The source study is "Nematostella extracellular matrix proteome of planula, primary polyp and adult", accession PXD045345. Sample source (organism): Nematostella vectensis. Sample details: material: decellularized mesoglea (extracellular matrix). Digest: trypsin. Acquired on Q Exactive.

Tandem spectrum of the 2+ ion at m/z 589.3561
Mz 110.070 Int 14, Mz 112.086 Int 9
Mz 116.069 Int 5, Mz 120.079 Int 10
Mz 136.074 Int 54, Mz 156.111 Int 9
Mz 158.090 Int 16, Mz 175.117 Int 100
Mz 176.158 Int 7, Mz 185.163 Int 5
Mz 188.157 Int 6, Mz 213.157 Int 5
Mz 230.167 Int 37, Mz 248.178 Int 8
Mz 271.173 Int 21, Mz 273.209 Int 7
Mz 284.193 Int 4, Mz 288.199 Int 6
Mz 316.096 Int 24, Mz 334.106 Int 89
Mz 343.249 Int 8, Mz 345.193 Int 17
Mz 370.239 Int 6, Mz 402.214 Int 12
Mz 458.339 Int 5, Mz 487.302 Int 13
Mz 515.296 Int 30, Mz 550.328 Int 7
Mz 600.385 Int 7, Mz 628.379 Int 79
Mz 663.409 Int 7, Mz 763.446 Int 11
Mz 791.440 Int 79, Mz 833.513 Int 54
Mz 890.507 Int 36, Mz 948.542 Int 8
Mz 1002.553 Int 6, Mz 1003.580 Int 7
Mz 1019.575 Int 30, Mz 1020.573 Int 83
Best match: [+229.1629]-DGLLYVLR (99%)
Formula: C52[13C]4H93N12[15N]O14
Theoretical neutral mass: 1176.7069 Da
Mass error: -7.9 ppm
Share of listed intensity explained: 65%
Bond coverage: 7 of 7
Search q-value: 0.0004
Protein match: PAN2-PAN3 deadenylation complex subunit PAN3 (PAN3, A7SCD7)
Location: 101-108
Measured neutral mass: 1176.698 Da
Fragment annotation:
* 112.086 = imm(R-NH3)
* 136.074 = imm(Y)
* 158.090 = y1-NH3+
* 175.117 = y1+
* 185.163 = VL-CO internal
* 213.157 = VL internal
* 230.167 = cleaved tag
* 271.173 = y2-NH3+
* 284.193 = GLL internal
* 288.199 = y2+
* 345.193 = b1+
* 370.239 = y3-NH3+
* 402.214 = b2+
* 487.302 = a3+
* 515.296 = b3+
* 550.328 = y4+
* 600.385 = a4+
* 628.379 = b4+
* 663.409 = y5+
* 763.446 = a5+
* 791.440 = b5+
* 833.513 = y7+
* 890.507 = b6+